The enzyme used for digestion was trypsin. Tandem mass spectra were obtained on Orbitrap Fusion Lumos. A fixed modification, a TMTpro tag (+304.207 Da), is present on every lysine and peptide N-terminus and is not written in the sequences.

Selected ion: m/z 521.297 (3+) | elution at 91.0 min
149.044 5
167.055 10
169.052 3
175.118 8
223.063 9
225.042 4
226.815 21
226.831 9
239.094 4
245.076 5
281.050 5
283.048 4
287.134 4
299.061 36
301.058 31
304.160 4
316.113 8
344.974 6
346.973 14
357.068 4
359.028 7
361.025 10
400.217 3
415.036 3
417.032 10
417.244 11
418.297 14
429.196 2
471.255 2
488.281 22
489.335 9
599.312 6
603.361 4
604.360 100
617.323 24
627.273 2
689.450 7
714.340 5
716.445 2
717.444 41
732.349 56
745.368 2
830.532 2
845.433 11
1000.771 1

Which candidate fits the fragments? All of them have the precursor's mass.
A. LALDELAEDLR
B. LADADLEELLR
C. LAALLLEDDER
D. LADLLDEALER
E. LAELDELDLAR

Candidate D: LADLLDEALER. b and y ion matches: 5 for A, 4 for B, 4 for C, 12 for D and 3 for E.

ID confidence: secure
Ion assignments: 175.12 y1, 245.08 internal DE, 287.13 y2-NH3, 304.16 y2, 316.11 internal DEA, 400.22 y3-NH3, 417.24 y3, 418.30 b1, 429.20 internal LDEA, 471.26 y4-NH3, 488.28 y4, 489.34 b2, 599.31 y5-H2O, 604.36 b3, 617.32 y5, 689.45 a4, 714.34 y6-H2O, 717.44 b4, 732.35 y6, 830.53 b5, 845.43 y7